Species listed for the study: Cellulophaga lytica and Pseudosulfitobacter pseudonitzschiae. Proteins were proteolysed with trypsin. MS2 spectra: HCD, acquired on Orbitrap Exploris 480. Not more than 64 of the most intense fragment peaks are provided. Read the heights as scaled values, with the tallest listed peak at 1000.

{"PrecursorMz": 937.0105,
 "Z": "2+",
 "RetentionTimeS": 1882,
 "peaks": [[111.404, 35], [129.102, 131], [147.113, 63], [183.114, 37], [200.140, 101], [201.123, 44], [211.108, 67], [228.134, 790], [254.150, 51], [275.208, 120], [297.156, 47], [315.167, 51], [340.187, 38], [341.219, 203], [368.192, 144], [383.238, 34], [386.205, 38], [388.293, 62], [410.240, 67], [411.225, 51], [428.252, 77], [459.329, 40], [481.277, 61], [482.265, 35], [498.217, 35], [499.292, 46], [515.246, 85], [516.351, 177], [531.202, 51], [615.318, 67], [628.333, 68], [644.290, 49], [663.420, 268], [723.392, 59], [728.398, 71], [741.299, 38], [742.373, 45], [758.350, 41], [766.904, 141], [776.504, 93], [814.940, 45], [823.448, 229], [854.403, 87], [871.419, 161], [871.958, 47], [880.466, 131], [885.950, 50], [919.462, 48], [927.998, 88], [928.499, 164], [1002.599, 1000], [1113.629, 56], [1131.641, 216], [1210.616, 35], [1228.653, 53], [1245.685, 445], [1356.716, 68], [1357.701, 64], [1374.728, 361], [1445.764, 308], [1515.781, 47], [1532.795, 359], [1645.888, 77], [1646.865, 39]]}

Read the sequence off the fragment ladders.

The precursor, m/z 937.0105 with charge state 2+, has neutral mass 1872.006 Da.

y-ion series, C-terminus onward, starting at 19.018 (water plus a proton):
y1 147.113: +128.095 = K
y2 275.208: +128.095 = K
y3 388.293: +113.085 = L/I
y4 459.329: +71.036 = A
y5 516.351: +57.022 = G
y6 663.420: +147.069 = F
y7 776.504: +113.084 = L/I
y9 1002.599: +226.095 = a gap that fits E + P (order open)
y10 1131.641: +129.042 = E
y11 1245.685: +114.044 = N
y12 1374.728: +129.043 = E
y13 1445.764: +71.036 = A
y14 1532.795: +87.031 = S
y15 1645.888: +113.093 = L/I
What is left from the last y ion to MH+: 227.13 = a gap that fits A + R, or L/I + N, or Q + V (order open)

Start at 1.007 (a proton) and follow the b series from the N-terminus:
b2 228.134: +227.127 = a gap that fits A + R, or L/I + N, or Q + V (order open)
b3 341.219: +113.085 = L/I
b4 428.252: +87.033 = S
b5 499.292: +71.040 = A
b6 628.333: +129.041 = E
b7 742.373: +114.040 = N
b8 871.419: +129.046 = E

Result: <gap 227.127>LSAENE<gap 226.095>LFGALKK, incomplete where a mass is shown. L = Leu or Ile.

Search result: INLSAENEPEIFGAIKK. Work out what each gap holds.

IN weighs 227.127, for the gap of 227.127.
PE weighs 226.095, for the gap of 226.095.
The whole peptide comes to 1871.999 Da, against 1872.006 measured.

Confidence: 0.99
Fragment assignments:
* 129.102 = y1-H2O
* 147.113 = y1
* 183.114 = int. LS-H2O
* 200.140 = a2
* 201.123 = int. LS
* 211.108 = b2-NH3
* 228.134 = b2
* 275.208 = y2
* 297.156 = int. NLS-H2O
* 315.167 = int. NLS
* 340.187 = int. PEI
* 341.219 = b3
* 386.205 = int. NLSA
* 388.293 = y3
* 410.240 = b4-H2O
* 411.225 = b4-NH3
* 428.252 = b4
* 459.329 = y4
* 481.277 = b5-H2O
* 482.265 = b5-NH3
* 499.292 = b5
* 516.351 = y5
* 615.318 = int. PEIFGA
* 628.333 = b6
* 663.420 = y6
* 723.392 = y13^2
* 742.373 = b7
* 766.904 = y14^2
* 776.504 = y7
* 823.448 = y15^2
* 871.419 = b8
* 871.958 = y16-NH3^2
* 880.466 = y16^2
* 927.998 = precursor-H2O^2
* 928.499 = precursor-NH3^2
* 1002.599 = y9
* 1113.629 = y10-H2O
* 1131.641 = y10
* 1228.653 = y11-NH3
* 1245.685 = y11
* 1356.716 = y12-H2O
* 1357.701 = y12-NH3
* 1374.728 = y12
* 1445.764 = y13
* 1515.781 = y14-NH3
* 1532.795 = y14
* 1645.888 = y15